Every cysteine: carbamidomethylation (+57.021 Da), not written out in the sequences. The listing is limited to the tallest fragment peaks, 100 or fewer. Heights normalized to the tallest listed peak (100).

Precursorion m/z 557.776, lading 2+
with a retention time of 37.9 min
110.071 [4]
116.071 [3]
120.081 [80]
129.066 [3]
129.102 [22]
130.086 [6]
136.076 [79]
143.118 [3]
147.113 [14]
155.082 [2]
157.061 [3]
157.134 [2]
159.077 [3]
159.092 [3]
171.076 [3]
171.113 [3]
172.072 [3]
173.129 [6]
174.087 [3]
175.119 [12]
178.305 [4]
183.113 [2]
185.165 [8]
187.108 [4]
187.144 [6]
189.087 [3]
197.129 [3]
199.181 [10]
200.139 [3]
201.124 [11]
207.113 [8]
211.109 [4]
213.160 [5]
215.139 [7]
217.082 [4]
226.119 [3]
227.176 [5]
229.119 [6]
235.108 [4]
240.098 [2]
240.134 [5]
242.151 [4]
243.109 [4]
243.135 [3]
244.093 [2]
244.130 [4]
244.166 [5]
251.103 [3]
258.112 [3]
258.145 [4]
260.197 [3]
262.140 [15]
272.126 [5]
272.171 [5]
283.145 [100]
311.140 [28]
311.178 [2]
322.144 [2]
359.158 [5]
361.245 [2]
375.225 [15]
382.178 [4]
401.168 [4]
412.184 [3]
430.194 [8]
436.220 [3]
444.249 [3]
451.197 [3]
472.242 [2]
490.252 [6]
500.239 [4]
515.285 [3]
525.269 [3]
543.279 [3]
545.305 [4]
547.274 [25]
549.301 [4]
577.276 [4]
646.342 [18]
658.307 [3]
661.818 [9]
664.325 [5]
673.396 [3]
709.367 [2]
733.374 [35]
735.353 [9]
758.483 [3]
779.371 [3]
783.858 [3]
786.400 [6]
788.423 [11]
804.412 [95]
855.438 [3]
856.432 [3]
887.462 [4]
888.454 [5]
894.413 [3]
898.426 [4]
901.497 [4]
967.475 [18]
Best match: FYASVGDIDK
Assignment confidence: firm
Elemental formula: C51H75N11O17
Calculated monoisotopic mass: 1113.5342 Da
Bonds covered: 9 of 9
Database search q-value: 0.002
Matched peaks: 120.08: F immonium, 129.10: y1-H2O, 130.09: y1-NH3, 136.08: Y immonium, 147.11: y1, 159.08: internal AS, 187.11: internal SV, 201.12: internal DI-CO, 207.11: internal YA-CO, 229.12: internal DI, 235.11: internal YA, 240.13: internal ASV-H2O, 244.13: y2-H2O, 258.15: internal ASV, 262.14: y2, 272.13: internal VGD, 283.15: a2, 311.14: b2, 359.16: internal SVGD, 375.23: y3, 382.18: b3, 401.17: internal GDID, 451.20: b4-H2O, 472.24: y4-H2O, 490.25: y4, 547.27: y5, 646.34: y6, 733.37: y7, 786.40: y8-H2O, 804.41: y8, 967.48: y9

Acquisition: Recorded for this sample: organism: Pseudodiploria clivosa; material: coral nubbin (tissue with skeleton). Cleavage enzyme: trypsin. The peptides were measured on Orbitrap Fusion Lumos.